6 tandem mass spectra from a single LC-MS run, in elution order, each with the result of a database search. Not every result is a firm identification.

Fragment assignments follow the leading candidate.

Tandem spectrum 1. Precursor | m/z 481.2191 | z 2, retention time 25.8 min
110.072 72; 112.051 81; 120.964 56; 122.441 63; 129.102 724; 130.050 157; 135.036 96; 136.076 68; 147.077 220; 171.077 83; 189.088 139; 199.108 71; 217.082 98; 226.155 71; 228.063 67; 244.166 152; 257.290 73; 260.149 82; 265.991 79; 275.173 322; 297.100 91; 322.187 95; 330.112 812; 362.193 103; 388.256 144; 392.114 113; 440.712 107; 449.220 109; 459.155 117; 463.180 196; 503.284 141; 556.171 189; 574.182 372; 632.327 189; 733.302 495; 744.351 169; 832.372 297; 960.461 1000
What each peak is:
b3	330.112
b5	574.182
y2	275.173
y1	147.077
b5-H2O	556.171
y5	632.327
y1-NH3	130.050
y3	388.256
y4	503.284
b4	459.155
internal M[Oxidation]ED	392.114
p-CH4SO(2+)	449.220
Suggested sequence: [Gln->pyro-Glu]-QAM[Oxidation]EDIKQ (fairly confident)

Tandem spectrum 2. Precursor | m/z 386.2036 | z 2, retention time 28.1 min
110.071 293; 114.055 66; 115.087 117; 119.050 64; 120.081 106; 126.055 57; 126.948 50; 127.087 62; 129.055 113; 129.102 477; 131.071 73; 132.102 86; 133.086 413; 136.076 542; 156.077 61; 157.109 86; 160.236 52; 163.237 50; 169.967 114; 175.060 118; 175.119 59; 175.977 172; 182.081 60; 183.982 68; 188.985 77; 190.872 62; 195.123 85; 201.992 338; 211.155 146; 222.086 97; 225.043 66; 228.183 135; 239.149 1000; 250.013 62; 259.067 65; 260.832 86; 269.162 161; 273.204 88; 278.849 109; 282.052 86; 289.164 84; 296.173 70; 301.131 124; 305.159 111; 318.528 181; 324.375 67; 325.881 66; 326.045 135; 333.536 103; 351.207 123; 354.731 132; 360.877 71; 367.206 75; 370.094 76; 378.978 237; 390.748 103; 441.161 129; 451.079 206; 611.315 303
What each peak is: no assignments
Suggested sequence: no peptide assigned

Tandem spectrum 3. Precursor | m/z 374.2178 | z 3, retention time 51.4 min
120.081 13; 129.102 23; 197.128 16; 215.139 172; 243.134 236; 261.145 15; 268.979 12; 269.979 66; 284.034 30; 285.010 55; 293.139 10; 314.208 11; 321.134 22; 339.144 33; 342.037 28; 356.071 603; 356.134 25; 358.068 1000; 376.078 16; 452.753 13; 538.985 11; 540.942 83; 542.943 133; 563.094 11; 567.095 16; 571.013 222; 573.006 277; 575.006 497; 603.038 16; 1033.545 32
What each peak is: no assignments
Suggested sequence: unknown

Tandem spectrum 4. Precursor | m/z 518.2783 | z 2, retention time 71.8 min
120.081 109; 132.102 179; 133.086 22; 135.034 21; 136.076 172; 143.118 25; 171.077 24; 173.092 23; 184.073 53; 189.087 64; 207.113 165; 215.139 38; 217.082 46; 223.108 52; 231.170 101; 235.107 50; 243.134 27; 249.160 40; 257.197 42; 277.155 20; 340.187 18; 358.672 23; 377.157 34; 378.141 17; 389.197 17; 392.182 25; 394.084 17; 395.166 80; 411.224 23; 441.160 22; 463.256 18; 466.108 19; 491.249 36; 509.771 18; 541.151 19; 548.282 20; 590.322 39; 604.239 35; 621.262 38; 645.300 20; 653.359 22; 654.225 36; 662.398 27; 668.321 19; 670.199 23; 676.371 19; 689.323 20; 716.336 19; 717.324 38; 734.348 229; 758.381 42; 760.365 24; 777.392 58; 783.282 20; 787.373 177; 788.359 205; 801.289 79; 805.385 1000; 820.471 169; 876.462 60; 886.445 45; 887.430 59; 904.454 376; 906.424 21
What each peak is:
b7	805.385
b8	904.454
b6	734.348
b7-NH3	788.359
y1	132.102
b7-H2O	787.373
y2	231.170
b3	395.166
a8	876.462
b8-NH3	887.430
a7	777.392
b8-H2O	886.445
b6-NH3	717.324
internal EL-CO	215.139
b5	621.262
b5-NH3	604.239
b3-H2O	377.157
internal EL	243.134
internal PELA	411.224
b6-H2O(2+)	358.672
b6-H2O	716.336
internal PEL	340.187
b3-NH3	378.141
Suggested sequence: QEHPELAVL (fairly confident)

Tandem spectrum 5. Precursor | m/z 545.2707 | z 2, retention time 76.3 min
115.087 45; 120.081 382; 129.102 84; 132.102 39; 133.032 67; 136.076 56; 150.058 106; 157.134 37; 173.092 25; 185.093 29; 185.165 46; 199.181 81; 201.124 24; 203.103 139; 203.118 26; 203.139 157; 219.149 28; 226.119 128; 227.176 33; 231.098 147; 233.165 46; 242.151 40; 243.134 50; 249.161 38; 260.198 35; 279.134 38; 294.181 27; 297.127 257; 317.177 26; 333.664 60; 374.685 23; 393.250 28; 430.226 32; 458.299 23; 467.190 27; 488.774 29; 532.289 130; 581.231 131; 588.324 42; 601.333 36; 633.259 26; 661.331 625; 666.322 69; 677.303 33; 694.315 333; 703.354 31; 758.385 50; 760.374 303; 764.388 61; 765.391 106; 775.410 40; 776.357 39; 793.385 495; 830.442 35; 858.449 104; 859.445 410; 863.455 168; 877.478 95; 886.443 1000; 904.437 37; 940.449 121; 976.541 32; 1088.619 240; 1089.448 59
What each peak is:
y7	859.445
y6	760.374
b2	231.098
a2	203.103
y4	588.324
y1	132.102
y7(2+)	430.226
y5	703.354
Suggested sequence: TEVGDNWRL (fairly confident)

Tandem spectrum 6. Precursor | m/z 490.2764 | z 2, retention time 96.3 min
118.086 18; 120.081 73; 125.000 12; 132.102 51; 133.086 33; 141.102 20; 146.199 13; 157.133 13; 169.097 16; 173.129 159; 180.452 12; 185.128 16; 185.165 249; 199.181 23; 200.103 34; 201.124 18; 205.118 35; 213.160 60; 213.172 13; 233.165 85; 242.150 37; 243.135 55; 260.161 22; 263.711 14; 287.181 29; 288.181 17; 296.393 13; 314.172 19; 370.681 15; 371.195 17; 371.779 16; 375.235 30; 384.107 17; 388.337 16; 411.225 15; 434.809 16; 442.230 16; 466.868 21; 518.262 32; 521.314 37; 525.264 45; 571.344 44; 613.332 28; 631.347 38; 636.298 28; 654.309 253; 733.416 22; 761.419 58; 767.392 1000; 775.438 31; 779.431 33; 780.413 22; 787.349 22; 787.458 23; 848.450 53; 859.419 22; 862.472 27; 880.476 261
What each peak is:
y7	767.392
y8	880.476
y6	654.309
a2	185.165
internal LS-CO	173.129
immonium F	120.081
b2	213.160
y2	205.118
b7	775.438
y6-H2O	636.298
b8	862.472
internal LS	201.124
y1	118.086
Suggested sequence: VLLSFSQSV (tentative); VLQSVFTSV (doubtful); VLQSLFSSV (doubtful)
More than one peptide fits the precursor and some of the fragments.

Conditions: Derived from Homo sapiens. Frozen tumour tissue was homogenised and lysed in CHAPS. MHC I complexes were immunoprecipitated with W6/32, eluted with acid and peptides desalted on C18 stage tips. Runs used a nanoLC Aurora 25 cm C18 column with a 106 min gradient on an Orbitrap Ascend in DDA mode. Recorded for this sample: material: primary tumor tissue (colon); clinical group: colorectal adenocarcinoma; extract: HLA class I peptides (W6/32 immunoprecipitation). The peptides went into the measurement without being digested by a protease. Mass spectrometer: Orbitrap Ascend.